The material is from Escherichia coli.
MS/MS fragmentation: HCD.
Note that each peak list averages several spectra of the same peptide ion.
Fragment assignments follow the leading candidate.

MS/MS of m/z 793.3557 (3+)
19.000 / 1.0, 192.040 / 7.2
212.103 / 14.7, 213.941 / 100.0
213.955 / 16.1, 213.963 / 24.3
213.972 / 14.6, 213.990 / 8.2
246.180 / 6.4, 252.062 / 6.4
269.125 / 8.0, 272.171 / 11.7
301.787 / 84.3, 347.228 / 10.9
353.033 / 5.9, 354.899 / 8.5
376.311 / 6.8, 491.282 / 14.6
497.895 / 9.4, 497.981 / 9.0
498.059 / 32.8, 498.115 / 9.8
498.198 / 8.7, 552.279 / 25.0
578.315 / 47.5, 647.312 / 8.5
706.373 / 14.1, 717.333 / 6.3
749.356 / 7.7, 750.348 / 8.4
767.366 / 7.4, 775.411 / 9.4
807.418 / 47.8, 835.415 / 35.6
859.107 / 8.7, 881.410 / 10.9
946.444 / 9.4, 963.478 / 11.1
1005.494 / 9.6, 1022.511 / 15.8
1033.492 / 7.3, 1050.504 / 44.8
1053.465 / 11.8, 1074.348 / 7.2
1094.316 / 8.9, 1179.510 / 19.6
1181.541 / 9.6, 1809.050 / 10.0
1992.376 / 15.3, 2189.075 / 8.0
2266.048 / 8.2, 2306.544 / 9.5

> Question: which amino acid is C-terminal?
Lysine (K)

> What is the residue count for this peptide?
Length: 25 residues.

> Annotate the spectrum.
y2	246.18
y3	347.23
y5	491.28
b6	552.28
y6	578.32
y7	706.37
b9-NH3	750.35
b9	767.37
y8	835.42
b10	881.41
y9-NH3	946.44
y9	963.48
y10-NH3	1033.49
y10	1050.50
b12	1053.47
b14-H2O	1179.51
y11	1181.54

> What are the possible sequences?
* APNTPASGANGDGSMSQT[Formyl]QSGSTVK (95%)

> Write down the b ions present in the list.
b6, b9, b10 and b12.